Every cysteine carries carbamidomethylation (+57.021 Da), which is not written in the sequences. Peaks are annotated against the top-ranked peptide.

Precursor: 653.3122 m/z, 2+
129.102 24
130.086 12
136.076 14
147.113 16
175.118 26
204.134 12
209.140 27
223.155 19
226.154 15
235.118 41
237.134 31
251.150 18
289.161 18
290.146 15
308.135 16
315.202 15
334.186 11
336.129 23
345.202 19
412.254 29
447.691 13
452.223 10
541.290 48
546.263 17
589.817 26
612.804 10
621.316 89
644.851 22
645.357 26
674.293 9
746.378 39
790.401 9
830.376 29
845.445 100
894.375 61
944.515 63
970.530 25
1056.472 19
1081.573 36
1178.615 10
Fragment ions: 129.102 [y1-H2O+], 130.086 [y1-NH3+], 136.076 [imm(Y)], 147.113 [y1+], 237.134 [b2-NH3+], 315.202 [y3+], 412.254 [y4+], 447.691 [b8++], 452.223 [b4-CH4SO+], 621.316 [parent-CH4SO++], 674.293 [b6+], 790.401 [y8+], 830.376 [b8-CH4SO+], 894.375 [b8+]
Potential peptides:
- RPM(+15.99)DGTYGPPAK | 0.90
PTMs: oxidation on M3
Elemental formula: C56H88N16O18S
Calculated mass: 1304.6183 Da
Mass error: -6.5 ppm
Explained intensity: 34%
Bond coverage: 5 of 11
From protein: AT-rich interactive domain-containing protein 1A (ARID1A, O14497)
Protein positions: 1371-1382
Observed mass: 1304.610 Da

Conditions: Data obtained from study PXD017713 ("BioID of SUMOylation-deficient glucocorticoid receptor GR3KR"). Organism of origin: Homo sapiens. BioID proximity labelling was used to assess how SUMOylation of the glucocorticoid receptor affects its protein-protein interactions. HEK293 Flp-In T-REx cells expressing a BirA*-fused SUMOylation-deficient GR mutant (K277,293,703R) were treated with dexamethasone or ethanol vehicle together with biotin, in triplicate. Sample details: strain: Flp-In 293 T-REx; material: cells; genotype: BirA*-GR3KR SUMOylation-deficient glucocorticoid receptor (K277,293,703R), tetracycline-inducible; treatment: dexamethasone; time: 6 h; extract: Strep-Tactin biotin pull-down. Digestion: trypsin. MS2 spectra: HCD, acquired on LTQ Orbitrap Elite.